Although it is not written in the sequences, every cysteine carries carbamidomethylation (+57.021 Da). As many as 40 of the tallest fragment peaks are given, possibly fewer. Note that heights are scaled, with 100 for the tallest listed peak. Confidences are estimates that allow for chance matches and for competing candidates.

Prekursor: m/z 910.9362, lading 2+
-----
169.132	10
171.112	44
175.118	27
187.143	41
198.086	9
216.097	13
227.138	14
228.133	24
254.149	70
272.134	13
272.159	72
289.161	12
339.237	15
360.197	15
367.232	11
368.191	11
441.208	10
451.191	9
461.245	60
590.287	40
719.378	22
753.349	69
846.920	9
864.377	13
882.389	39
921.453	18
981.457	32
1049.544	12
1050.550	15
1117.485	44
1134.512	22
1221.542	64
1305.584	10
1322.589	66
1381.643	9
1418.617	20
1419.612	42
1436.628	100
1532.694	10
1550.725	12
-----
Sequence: GITINTSH(+15.99)VEYETANR - very likely, 90%
Monoisotopic mass: 1819.8701 Da; Precursor error: -6.7 ppm; Bond coverage: 14 of 15; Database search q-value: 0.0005; Species: Flavobacterium johnsoniae; Residues the ladder does not order: G1-I2
Interpreted peaks:
-----
169.132	10 (unassigned)
171.112	44 (b2)
175.118	27 (y1)
187.143	41 (unassigned)
198.086	9 (int NT-H2O)
216.097	13 (int NT)
227.138	14 (unassigned)
228.133	24 (int IN)
254.149	70 (b3-H2O)
272.134	13 (y2-NH3)
272.159	72 (b3)
289.161	12 (y2)
339.237	15 (unassigned)
360.197	15 (y3)
367.232	11 (b4-H2O)
368.191	11 (unassigned)
441.208	10 (int TSH(+15.99)V)
451.191	9 (unassigned)
461.245	60 (y4)
590.287	40 (y5)
719.378	22 (unassigned)
753.349	69 (y6)
846.920	9 (unassigned)
864.377	13 (y7-H2O)
882.389	39 (y7)
921.453	18 (unassigned)
981.457	32 (y8)
1049.544	12 (unassigned)
1050.550	15 (unassigned)
1117.485	44 (y9-NH3)
1134.512	22 (y9)
1221.542	64 (y10)
1305.584	10 (unassigned)
1322.589	66 (y11)
1381.643	9 (unassigned)
1418.617	20 (y12-H2O)
1419.612	42 (y12-NH3)
1436.628	100 (y12)
1532.694	10 (unassigned)
1550.725	12 (unassigned)
-----

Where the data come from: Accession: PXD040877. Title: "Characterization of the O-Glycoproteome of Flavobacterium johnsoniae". The sample analysed here came from Flavobacterium johnsoniae UW101. For digestion, trypsin was used. The mass spectrometer was Orbitrap Fusion Lumos.